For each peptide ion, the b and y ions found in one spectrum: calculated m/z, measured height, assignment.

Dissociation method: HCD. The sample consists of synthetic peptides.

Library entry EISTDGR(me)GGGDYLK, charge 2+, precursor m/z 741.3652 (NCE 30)
m=147.113 h=61 "y1";
m=243.134 h=21 "b2";
m=260.197 h=28 "y2";
m=423.260 h=37 "y3";
m=468.749 h=39 "y9++";
m=620.302 h=44 "y12++";
m=676.844 h=31 "y13++";
m=709.352 h=10 "y7";
m=936.490 h=23 "y9";
m=1059.470 h=100 "b11";
m=1152.564 h=7 "y11";
m=1222.533 h=58 "b12";
m=1239.596 h=30 "y12";
m=1335.618 h=71 "b13"

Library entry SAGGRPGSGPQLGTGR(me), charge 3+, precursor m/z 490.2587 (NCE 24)
m=159.076 h=16 "b2";
m=259.158 h=1 "y5++";
m=347.204 h=3 "y3";
m=364.178 h=1 "b9++";
m=371.714 h=7 "y7++";
m=400.225 h=1 "y8++";
m=404.225 h=33 "y4";
m=412.704 h=3 "b10++";
m=429.220 h=4 "b5";
m=476.733 h=18 "b11++";
m=517.309 h=18 "y5";
m=520.778 h=4 "y11++";
m=533.275 h=10 "b12++";
m=561.786 h=1 "b13++";
m=627.339 h=4 "y13++";
m=645.368 h=4 "y6";
m=655.850 h=100 "y14++";
m=670.327 h=3 "b8";
m=691.368 h=7 "y15++";
m=727.348 h=10 "b9";
m=952.460 h=6 "b11"

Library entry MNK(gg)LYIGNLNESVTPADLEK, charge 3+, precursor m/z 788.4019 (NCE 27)
m=147.113 h=4 "y1";
m=246.091 h=4 "b2";
m=276.155 h=4 "y2";
m=336.682 h=10 "y6++";
m=387.206 h=6 "y7++";
m=389.239 h=8 "y3";
m=488.229 h=11 "b3";
m=504.266 h=8 "y4";
m=524.766 h=5 "b8++";
m=581.308 h=10 "b9++";
m=601.313 h=19 "b4";
m=658.341 h=6 "y12++";
m=672.356 h=83 "y6";
m=702.851 h=5 "b11++";
m=715.362 h=5 "y13++";
m=746.367 h=7 "b12++";
m=764.376 h=24 "b5";
m=773.404 h=100 "y7";
m=872.472 h=31 "y8";
m=877.460 h=27 "b6";
m=934.482 h=9 "b7";
m=959.504 h=63 "y9";
m=1048.524 h=13 "b8";
m=1059.557 h=5 "y18++";
m=1088.547 h=27 "y10";
m=1161.609 h=11 "b9";
m=1202.590 h=28 "y11"

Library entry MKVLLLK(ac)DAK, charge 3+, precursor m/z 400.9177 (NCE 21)
m=147.113 h=5 "y1";
m=218.150 h=27 "y2";
m=252.145 h=9 "y4++";
m=260.143 h=5 "b2";
m=293.193 h=10 "b5++";
m=308.687 h=21 "y5++";
m=333.177 h=22 "y3";
m=349.735 h=3 "b6++";
m=359.211 h=5 "b3";
m=365.229 h=7 "y6++";
m=472.295 h=25 "b4";
m=492.302 h=4 "b8++";
m=503.282 h=100 "y4";
m=535.353 h=39 "y9++";
m=585.379 h=48 "b5";
m=616.366 h=71 "y5";
m=698.463 h=7 "b6";
m=729.451 h=11 "y6";
m=842.535 h=4 "y7"

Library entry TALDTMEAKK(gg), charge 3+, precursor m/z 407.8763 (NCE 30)
m=173.092 h=93 "b2";
m=261.156 h=3 "y1";
m=286.176 h=12 "b3";
m=360.689 h=3 "y5++";
m=389.251 h=52 "y2";
m=401.203 h=24 "b4";
m=411.213 h=3 "y6++";
m=460.288 h=79 "y3";
m=502.251 h=25 "b5";
m=525.268 h=2 "y8++";
m=589.330 h=100 "y4";
m=633.291 h=3 "b6";
m=720.371 h=37 "y5";
m=821.419 h=31 "y6";
m=936.445 h=34 "y7"

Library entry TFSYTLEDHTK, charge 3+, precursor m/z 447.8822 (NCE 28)
m=147.113 h=6 "y1";
m=193.113 h=2 "y3++";
m=248.160 h=16 "y2";
m=249.123 h=35 "b2";
m=250.627 h=3 "y4++";
m=315.148 h=2 "y5++";
m=336.155 h=5 "b3";
m=371.690 h=8 "y6++";
m=385.219 h=25 "y3";
m=422.214 h=25 "y7++";
m=499.219 h=3 "b4";
m=500.246 h=29 "y4";
m=503.746 h=20 "y8++";
m=547.262 h=38 "y9++";
m=600.266 h=3 "b5";
m=620.796 h=9 "y10++";
m=629.289 h=74 "y5";
m=742.373 h=59 "y6";
m=843.421 h=100 "y7";
m=1006.484 h=8 "y8";
m=1093.516 h=4 "y9"

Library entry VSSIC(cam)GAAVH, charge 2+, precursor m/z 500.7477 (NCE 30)
m=156.077 h=40 "y1";
m=187.108 h=27 "b2";
m=255.145 h=15 "y2";
m=274.140 h=6 "b3";
m=307.639 h=24 "y6++";
m=326.182 h=12 "y3";
m=364.181 h=12 "y7++";
m=397.219 h=6 "y4";
m=407.697 h=3 "y8++";
m=454.241 h=41 "y5";
m=614.271 h=100 "y6";
m=727.356 h=18 "y7";
m=746.350 h=3 "b8";
m=814.388 h=35 "y8";
m=901.420 h=34 "y9"

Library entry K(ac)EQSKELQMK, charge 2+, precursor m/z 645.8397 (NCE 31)
m=147.113 h=64 "y1";
m=278.153 h=100 "y2";
m=300.155 h=98 "b2";
m=406.212 h=30 "y3";
m=428.214 h=45 "b3";
m=443.237 h=14 "b7++";
m=496.266 h=17 "y8++";
m=507.267 h=27 "b8++";
m=515.246 h=22 "b4";
m=519.296 h=33 "y4";
m=560.787 h=23 "y9++";
m=572.787 h=7 "b9++";
m=643.341 h=7 "b5";
m=648.339 h=45 "y5";
m=772.384 h=42 "b6";
m=776.433 h=26 "y6";
m=863.466 h=71 "y7";
m=885.468 h=44 "b7";
m=991.524 h=88 "y8";
m=1013.526 h=65 "b8";
m=1120.567 h=35 "y9";
m=1144.567 h=25 "b9"